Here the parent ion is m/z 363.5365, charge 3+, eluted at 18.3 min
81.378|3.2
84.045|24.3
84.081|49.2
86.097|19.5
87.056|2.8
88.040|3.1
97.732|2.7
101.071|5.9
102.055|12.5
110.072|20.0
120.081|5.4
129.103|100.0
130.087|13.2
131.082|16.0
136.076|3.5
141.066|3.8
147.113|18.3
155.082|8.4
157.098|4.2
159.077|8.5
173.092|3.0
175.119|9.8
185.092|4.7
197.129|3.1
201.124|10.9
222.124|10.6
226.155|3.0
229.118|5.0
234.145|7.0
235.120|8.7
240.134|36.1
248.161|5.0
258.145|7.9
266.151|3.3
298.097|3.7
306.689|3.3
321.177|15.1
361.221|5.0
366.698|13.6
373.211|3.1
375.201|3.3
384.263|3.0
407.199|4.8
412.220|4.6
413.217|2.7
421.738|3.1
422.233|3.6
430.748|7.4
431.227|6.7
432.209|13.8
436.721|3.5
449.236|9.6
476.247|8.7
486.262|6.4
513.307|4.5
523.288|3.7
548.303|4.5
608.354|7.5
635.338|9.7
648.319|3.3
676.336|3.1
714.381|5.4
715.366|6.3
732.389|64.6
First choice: VEKPSVQSSK - 99%
Modified residues: none
Formula: C46H81N13O17
Monoisotopic mass: 1087.5873 Da
Mass error: +0.3 ppm
Explained intensity: 62%
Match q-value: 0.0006
Organism: Mus musculus
Precursor neutral mass: 1087.588 Da
Order not fixed by the main ion series: V1-E2
Fragment annotation: Imm-E-H2O = 84.045, Imm-K-NH3 = 84.081, Imm-Q = 101.071, Imm-E = 102.055, y1-H2O+ = 129.103, y1-NH3+ = 130.087, y1+ = 147.113, a2+ = 201.124, b2+ = 229.118, y2+ = 234.145, y3+ = 321.177, y7++ = 366.698, internal PSVQ = 412.220, y8-H2O++ = 421.738, y8-NH3++ = 422.233, y8++ = 430.748, y4-H2O+ = 431.227, y4-NH3+ = 432.209, y4+ = 449.236, y9-H2O++ = 486.262, b5-H2O+ = 523.288, y5+ = 548.303, y6+ = 635.338, y7-H2O+ = 714.381, y7-NH3+ = 715.366, y7+ = 732.389

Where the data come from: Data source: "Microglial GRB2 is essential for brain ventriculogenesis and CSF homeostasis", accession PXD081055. Sample source (organism): Mus musculus. Conditions of this sample: material: whole brain; genotype: wild type (Grb2 fl/fl control). The proteins were cleaved with trypsin. Instrument and fragmentation method: Q Exactive Plus, HCD.